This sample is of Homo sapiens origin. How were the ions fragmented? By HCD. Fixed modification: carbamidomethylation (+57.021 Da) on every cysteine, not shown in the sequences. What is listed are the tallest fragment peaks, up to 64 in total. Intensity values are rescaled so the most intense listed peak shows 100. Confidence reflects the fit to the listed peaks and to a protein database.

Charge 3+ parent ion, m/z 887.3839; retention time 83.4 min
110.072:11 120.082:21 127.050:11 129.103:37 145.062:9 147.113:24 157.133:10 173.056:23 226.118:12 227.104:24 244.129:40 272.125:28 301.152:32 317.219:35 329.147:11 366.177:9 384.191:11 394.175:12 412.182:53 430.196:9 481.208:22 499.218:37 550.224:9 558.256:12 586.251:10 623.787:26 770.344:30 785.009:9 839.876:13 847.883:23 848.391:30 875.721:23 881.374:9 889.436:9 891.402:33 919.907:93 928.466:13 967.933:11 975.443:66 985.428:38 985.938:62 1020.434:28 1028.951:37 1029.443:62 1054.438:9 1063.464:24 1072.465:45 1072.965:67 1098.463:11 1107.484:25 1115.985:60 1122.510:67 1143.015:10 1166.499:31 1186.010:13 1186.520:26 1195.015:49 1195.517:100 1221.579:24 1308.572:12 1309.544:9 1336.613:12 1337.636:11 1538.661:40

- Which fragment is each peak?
  1195.517: y24++ isotope
919.907: y18++
1072.965: y21++ isotope
1122.510: y10
975.443: y9
985.938: y19++ isotope
1029.443: y20++ isotope
1115.985: y22++
412.182: b5-H2O
1195.015: y24++
1072.465: y21++
244.129: a3
1538.661: y14
985.428: y19++
499.218: b6-H2O
1028.951: y20++
891.402: y17++
301.152: a4
1166.499: y23++
848.391: y16++ isotope
272.125: b3
1020.434: y20-NH3++
1186.520: y24-NH3++
1107.484: y22-NH3++
1221.579: y11
1063.464: y21-H2O++
173.056: b2
847.883: y16++
120.082: imm. F
1186.010: y24-H2O++
558.256: y5
1336.613: y12
329.147: b4
110.072: imm. H
586.251: b7-H2O
430.196: b5
145.062: a2
881.374: p-H2O+++

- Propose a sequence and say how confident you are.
  N[+0.9840]GVGTSSSMGSGVSDDVFSSSRHESVS
Confidence in the match: near certain, 99%
Alternatives: none close

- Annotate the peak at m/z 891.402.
  Ion: y17++. m/z: 891.402. Corresponds to the last 17 residues (SGVSDDVFSSSRHESVS), charge 2+.

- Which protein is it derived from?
  Desmoplakin (DSP, P15924), residues 2565 to 2591.

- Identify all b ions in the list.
  b2, b3, b4 and b5.